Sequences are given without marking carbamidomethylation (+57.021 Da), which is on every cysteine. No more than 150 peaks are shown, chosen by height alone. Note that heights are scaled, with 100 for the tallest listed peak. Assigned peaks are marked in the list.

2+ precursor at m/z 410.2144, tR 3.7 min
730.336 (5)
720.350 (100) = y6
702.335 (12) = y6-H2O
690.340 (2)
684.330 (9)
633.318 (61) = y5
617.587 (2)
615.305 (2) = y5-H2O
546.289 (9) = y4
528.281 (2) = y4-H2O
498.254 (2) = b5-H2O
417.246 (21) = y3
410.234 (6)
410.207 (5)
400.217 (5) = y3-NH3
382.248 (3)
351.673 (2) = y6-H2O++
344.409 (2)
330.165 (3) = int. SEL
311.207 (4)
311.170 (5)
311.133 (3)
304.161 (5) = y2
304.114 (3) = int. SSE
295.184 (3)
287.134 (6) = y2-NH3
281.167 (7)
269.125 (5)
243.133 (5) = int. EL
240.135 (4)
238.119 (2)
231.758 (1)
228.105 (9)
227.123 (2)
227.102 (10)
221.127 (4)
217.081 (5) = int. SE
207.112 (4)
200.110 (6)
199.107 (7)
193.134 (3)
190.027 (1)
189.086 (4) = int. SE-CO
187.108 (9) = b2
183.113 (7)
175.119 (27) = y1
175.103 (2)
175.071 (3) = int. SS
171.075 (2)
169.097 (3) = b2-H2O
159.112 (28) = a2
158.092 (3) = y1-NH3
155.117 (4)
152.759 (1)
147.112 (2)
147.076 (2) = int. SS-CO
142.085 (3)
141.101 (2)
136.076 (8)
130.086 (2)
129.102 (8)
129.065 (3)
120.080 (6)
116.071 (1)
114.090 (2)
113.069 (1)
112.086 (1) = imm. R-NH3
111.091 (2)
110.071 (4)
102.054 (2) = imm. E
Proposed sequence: VSSELER
Est. probability: 99%
PTMs: none
Monoisotopic mass: 818.4134 Da
Matched intensity: 65%
Bonds covered: 6 of 6
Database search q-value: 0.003
Neutral mass: 818.414 Da

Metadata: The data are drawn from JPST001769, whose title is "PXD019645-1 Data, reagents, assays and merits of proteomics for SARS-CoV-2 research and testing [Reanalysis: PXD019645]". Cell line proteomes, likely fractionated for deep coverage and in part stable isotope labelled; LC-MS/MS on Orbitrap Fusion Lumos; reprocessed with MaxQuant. Enzymatic digestion was performed using trypsin. The data come from Orbitrap Fusion Lumos.